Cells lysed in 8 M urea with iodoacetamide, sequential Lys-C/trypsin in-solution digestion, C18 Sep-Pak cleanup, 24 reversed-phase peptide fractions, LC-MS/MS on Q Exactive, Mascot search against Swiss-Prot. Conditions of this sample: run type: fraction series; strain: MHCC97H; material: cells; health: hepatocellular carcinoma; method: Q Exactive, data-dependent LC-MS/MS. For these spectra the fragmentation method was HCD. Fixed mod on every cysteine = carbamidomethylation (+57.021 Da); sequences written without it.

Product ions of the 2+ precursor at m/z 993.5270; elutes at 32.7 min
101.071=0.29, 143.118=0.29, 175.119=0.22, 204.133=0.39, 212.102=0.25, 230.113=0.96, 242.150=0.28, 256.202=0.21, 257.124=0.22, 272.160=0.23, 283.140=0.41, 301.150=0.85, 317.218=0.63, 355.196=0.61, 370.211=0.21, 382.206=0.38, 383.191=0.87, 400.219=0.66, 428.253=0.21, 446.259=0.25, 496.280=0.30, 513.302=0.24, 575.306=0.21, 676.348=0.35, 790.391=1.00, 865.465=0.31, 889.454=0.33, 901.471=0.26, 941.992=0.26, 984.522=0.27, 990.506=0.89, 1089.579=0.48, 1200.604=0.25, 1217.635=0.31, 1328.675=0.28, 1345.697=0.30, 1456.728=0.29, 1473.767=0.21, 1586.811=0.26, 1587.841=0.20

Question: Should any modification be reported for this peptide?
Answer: The answer is no.

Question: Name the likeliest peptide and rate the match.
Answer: QTAVLQQQVTVNTEELKG
Posterior probability: 99%
Lower-ranked matches: -

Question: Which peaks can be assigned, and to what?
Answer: 790.391 [y7] | 230.113 [b2] | 990.506 [y9] | 383.191 [b4-NH3] | 301.150 [b3] | 400.219 [b4] | 317.218 [y3] | 1089.579 [y10] | 283.140 [b3-H2O] | 204.133 [y2] | 382.206 [b4-H2O] | 676.348 [y6] | 889.454 [y8] | 1217.635 [y11] | 1345.697 [y12] | 496.280 [b5-NH3] | 101.071 [a1] | 1456.728 [y13-NH3] | 1328.675 [y12-NH3] | 242.150 [int(LQ)] | 984.522 [precursor-H2O++] | 1586.811 [y14] | 446.259 [y4] | 212.102 [b2-H2O] | 1200.604 [y11-NH3] | 513.302 [b5] | 272.160 [int(TAV)] | 257.124 [int(QQ)] | 575.306 [y5] | 370.211 [int(LQQ)] | 428.253 [y4-H2O] | 1473.767 [y13]

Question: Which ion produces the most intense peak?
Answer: m/z 790.391: y7, the last 7 residues (NTEELKG), charge 1+.

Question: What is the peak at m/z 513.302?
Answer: The peak at m/z 513.302 is the ion b5, which here means the first 5 residues (QTAVL), charge 1+.

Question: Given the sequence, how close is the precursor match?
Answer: We calculate m/z 993.5287, so the error is -1.8 ppm.

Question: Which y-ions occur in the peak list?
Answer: y2, y3, y4, y5, y6, y7, y8, y9, y10, y11, y12, y13 and y14.